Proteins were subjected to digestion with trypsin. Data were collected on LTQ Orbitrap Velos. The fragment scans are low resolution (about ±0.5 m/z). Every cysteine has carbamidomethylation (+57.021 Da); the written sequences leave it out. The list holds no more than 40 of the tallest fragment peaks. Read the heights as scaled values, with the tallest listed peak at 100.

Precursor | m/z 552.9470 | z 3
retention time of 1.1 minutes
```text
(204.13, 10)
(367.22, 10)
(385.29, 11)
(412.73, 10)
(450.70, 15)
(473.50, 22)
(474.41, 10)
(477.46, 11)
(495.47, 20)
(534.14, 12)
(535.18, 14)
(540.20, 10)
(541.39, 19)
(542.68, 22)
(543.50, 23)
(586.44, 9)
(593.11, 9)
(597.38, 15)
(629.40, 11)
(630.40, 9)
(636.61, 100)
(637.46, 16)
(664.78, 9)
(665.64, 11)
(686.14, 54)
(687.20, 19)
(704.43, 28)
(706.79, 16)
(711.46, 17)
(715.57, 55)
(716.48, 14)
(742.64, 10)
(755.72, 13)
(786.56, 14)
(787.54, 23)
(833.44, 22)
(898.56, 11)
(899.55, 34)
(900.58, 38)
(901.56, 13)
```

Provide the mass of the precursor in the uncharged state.
That works out to 1655.819 Da: (m/z − 1.00728) × 3.

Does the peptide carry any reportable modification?
No reportable modification.

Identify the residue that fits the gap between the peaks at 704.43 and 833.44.
The difference is 129.01, which corresponds to glutamate (E), residue mass 129.04.

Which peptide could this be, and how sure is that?
NLGVNVNLENQEWK (99%)

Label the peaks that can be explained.
704.43 -> y5 | 833.44 -> y6 | 715.57 -> y12^2 | 597.38 -> b6 | 711.46 -> b7 | 412.73 -> b8^2 | 477.46 -> b9^2 | 367.22 -> b4-NH3

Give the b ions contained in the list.
b6, b7, b8 and b9.

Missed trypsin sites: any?
No site was missed.